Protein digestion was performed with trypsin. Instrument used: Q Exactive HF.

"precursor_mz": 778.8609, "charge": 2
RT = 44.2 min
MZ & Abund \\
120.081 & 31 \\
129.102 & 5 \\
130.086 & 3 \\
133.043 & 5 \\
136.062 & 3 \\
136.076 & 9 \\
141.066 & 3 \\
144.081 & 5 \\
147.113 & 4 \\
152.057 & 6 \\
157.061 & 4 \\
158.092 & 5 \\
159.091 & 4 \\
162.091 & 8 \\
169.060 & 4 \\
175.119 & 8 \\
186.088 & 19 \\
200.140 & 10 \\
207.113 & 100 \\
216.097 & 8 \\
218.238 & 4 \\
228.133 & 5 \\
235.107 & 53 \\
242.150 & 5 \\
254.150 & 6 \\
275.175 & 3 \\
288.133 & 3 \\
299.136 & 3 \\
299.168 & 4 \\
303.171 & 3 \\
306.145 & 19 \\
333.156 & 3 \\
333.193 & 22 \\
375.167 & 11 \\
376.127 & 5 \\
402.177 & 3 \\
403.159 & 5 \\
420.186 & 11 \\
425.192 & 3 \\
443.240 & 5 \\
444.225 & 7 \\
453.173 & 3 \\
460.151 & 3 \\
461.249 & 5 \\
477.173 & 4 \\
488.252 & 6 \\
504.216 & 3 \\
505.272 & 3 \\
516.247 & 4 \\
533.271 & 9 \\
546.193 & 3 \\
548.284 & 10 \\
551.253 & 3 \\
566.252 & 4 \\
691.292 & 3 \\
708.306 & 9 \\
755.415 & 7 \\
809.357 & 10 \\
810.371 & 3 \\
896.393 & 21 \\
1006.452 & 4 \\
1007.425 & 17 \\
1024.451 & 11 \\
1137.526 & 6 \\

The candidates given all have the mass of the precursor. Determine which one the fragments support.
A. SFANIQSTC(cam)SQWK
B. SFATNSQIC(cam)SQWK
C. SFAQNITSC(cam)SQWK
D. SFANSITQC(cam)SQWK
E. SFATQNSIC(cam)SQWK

SFANIQSTC(cam)SQWK, labeled A.

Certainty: firm
Peak assignments: {"y1 +K": 147.113, "y2 +W": 333.193, "y3 +Q": 461.249, "y4 +S": 548.284, "y5 +C(cam)": 708.306, "y6 +T": 809.357, "y7 +S": 896.393, "y8 +Q": 1024.451, "y9 +I": 1137.526, "b2 +SF": 235.107, "b3 +A": 306.145, "b4 +N": 420.186, "b5 +I": 533.271, "y1-H2O": 129.102, "y1-NH3": 130.086, "y3-H2O": 443.240, "y3-NH3": 444.225, "y5-NH3": 691.292, "y8-H2O": 1006.452, "y8-NH3": 1007.425, "y8-NH3++": 504.216, "b3-H2O": 288.133, "b4-H2O": 402.177, "b4-NH3": 403.159, "b5-NH3": 516.247, "a2": 207.113, "a5": 505.272, "internal AN-CO": 158.092, "internal AN": 186.088, "internal NI-CO": 200.140, "internal QS": 216.097, "internal NI": 228.133, "internal IQ": 242.150, "internal ANI": 299.168, "internal FAN": 333.156, "internal C(cam)SQ": 376.127, "internal QSTC(cam)": 477.173, "imm(F)": 120.081, "imm(C(cam))": 133.043, "imm(W)": 159.091}